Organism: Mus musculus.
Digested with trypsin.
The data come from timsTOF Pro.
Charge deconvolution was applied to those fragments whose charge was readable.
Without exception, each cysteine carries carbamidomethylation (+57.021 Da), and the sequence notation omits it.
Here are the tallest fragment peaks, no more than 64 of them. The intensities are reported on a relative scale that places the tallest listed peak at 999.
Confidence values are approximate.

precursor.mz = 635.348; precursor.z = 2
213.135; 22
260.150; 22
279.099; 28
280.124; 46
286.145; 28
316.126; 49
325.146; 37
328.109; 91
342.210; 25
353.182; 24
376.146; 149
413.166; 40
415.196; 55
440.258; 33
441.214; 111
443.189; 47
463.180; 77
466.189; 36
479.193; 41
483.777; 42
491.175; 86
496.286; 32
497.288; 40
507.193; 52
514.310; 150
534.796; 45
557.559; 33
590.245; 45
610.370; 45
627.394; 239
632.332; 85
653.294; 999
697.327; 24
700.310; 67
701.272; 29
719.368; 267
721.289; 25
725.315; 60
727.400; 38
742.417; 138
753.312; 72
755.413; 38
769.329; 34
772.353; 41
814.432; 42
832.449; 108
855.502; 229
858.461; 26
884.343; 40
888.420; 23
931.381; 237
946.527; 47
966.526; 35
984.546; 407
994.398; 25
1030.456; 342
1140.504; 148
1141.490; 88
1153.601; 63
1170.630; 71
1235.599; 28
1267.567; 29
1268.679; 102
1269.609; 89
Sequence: VWELDLPNRK, probability 99%
PTMs: none
Calculated mass: 1268.6877 Da
Share of listed intensity explained: 26%
Bonds covered: 6 of 9
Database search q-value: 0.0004
From protein: Cilia- and flagella-associated protein 52 (Cfap52, Q5F201)
Measured neutral mass: 1268.681 Da
Fragment matches:
* 514.31 = y4
* 627.39 = y5
* 742.42 = y6
* 855.50 = y7
* 984.55 = y8
* 1170.63 = y9
* 415.20 = b3
* 497.29 = y4-17
* 610.37 = y5-17
* 966.53 = y8-18
* 483.78 = y8-18^2
* 1153.60 = y9-17